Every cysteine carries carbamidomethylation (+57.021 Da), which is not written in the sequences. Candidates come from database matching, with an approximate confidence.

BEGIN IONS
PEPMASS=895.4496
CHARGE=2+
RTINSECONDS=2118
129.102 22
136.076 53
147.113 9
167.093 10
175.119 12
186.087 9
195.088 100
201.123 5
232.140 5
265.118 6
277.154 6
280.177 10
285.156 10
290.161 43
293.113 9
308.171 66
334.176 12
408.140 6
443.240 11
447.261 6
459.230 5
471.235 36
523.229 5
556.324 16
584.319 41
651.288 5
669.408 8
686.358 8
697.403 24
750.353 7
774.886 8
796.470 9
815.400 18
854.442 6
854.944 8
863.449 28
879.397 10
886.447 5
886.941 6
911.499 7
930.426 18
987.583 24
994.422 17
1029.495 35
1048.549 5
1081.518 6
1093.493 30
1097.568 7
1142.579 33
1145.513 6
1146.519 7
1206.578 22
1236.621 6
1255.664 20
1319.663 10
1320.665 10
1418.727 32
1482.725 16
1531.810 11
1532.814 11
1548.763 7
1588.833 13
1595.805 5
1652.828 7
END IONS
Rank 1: HGIYLIVDEVQSGM[+15.9949]GR
Certainty: 0.99
Molecular formula: C77H124N22O25S
Intensity explained: 84%
Bonds covered: 13 of 15
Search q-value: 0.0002
Protein match: 4-aminobutyrate aminotransferase (COPRO5265_1072, B5Y9D6)
Location: 250-265
Order not fixed by the main ion series: S12-M14
Marked peaks:
- 195.088: b(2)
- 308.171: b(3)
- 136.076: Imm-Y
- 290.161: b(3)-18
- 584.319: b(5)
- 471.235: b(4)
- 1029.495: y(10)-64
- 1142.579: y(11)-64
- 1418.727: y(13)-64
- 1093.493: y(10)
- 863.449: precursor-64^2
- 697.403: b(6)
- 1206.578: y(11)
- 1255.664: y(12)-64
- 930.426: y(9)-64
- 815.400: y(8)-64
- 994.422: y(9)
- 1482.725: y(13)
- 556.324: a(5)
- 1588.833: y(15)-64
- 334.176: internal GIY
- 175.119: y(1)
- 1532.814: y(14)-64 13C
- 443.240: a(4)
- 1531.810: y(14)-64
- 280.177: a(3)
- 1320.665: y(12) 13C
- 879.397: y(8)
- 167.093: a(2)
- 1319.663: y(12)
- 796.470: b(7)
- 669.408: a(6)
- 686.358: y(7)-64
- 911.499: b(8)
- 750.353: y(7)
- 1652.828: y(15)
- 447.261: internal GIYL
- 886.941: precursor-17^2
- 277.154: internal IY
- 523.229: y(5)
- 1595.805: y(14)
- 651.288: y(6)
- 232.140: y(2)
- 886.447: precursor-18^2
- 459.230: y(5)-64

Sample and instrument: Sample conditions: organism: SEM1b microbial consortium (Ruminiclostridium thermocellum, Coprothermobacter proteolyticus, Methanothermobacter thermautotrophicus and others); material: cells from culture; medium: spruce cellulose medium; time: 23 h. Enzymatic digestion was performed using trypsin. Fragmentation by HCD; spectra measured on Q Exactive.